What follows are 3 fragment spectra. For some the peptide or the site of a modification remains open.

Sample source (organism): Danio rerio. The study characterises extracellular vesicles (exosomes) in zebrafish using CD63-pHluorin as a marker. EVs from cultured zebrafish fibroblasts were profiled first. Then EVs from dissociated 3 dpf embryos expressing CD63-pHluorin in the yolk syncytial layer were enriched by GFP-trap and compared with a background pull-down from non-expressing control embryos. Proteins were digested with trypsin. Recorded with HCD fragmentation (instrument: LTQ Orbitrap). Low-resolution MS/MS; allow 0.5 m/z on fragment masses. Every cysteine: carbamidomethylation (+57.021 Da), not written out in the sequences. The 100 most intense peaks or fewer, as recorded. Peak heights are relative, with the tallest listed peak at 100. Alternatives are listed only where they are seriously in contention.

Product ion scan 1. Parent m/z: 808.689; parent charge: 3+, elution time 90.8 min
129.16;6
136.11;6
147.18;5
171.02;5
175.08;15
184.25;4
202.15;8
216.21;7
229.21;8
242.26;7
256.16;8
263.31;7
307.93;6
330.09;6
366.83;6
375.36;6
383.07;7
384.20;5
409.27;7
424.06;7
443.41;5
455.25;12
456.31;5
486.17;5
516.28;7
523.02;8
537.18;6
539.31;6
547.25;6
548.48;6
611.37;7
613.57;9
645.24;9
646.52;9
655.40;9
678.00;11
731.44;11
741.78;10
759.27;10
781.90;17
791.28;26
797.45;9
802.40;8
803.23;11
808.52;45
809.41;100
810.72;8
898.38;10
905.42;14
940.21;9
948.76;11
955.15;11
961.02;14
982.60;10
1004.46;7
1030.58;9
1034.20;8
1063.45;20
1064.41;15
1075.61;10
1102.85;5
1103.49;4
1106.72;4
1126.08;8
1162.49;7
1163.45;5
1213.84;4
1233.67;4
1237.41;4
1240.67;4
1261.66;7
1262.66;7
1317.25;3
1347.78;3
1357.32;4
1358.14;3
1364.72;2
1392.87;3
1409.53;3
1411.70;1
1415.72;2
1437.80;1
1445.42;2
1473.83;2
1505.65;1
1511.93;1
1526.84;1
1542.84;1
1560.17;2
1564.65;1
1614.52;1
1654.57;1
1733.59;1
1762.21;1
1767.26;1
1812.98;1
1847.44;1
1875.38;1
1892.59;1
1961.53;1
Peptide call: no reliable match
Measured neutral mass: 2423.045 Da

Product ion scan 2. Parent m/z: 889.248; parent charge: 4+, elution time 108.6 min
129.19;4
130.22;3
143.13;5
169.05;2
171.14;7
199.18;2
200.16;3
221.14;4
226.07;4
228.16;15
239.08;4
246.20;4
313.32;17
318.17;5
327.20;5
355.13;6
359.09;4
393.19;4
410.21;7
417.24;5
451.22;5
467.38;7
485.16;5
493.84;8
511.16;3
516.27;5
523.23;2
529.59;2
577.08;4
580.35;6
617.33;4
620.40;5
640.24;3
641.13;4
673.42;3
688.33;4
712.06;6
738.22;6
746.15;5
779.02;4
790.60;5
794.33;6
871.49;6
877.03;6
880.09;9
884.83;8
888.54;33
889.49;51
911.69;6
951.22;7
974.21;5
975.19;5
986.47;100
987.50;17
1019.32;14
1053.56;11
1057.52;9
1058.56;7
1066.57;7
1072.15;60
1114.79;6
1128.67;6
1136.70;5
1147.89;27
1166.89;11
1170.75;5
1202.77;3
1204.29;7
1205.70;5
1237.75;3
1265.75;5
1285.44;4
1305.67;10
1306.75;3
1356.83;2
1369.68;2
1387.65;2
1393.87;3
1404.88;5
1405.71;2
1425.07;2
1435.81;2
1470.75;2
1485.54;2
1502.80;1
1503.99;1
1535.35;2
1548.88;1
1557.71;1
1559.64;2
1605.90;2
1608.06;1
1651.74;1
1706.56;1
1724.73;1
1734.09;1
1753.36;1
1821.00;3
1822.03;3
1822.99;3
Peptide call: IGGIGTVPVGRVETGLLKPGM(ox)VVTFAPVN(deam)VTTEVK at M+1 60%; else IGGIGTVPVGRVETGLLKPGM(ox)VVTFAPVNVTTEVK at M+2 15%; else IGGIGTVPVGRVETGLLKP(ox)GMVVTFAPVNVTTEVK at M+2 10%
Species: Danio rerio; Measured neutral mass: 3552.963 Da (M+1 peak)
Fragment annotation (top candidate):
  246.20 y2
  1205.70 y11
  1019.32 y29(3+)
  171.14 b2
  228.16 b3
  794.33 b9
  1393.87 b15
  129.19 y1-H2O
  1387.65 y13-H2O
  580.35 b7-H2O
  143.13 a2
  200.16 a3
  313.32 a4

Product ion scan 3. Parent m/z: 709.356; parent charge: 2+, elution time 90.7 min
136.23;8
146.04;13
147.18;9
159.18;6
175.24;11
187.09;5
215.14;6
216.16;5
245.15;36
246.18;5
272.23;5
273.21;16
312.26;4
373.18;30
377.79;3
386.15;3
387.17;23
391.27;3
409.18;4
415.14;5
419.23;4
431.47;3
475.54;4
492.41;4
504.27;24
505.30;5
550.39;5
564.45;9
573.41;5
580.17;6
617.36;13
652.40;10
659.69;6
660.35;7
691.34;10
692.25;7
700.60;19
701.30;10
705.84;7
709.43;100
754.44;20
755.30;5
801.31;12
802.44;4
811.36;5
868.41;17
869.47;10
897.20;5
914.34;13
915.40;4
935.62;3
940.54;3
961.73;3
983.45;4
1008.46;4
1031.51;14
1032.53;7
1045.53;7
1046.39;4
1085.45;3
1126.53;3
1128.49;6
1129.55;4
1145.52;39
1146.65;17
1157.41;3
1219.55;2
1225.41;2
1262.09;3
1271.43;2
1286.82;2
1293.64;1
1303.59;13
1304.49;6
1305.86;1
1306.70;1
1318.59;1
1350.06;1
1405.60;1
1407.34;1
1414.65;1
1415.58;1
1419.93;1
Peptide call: none found
Measured neutral mass: 1416.697 Da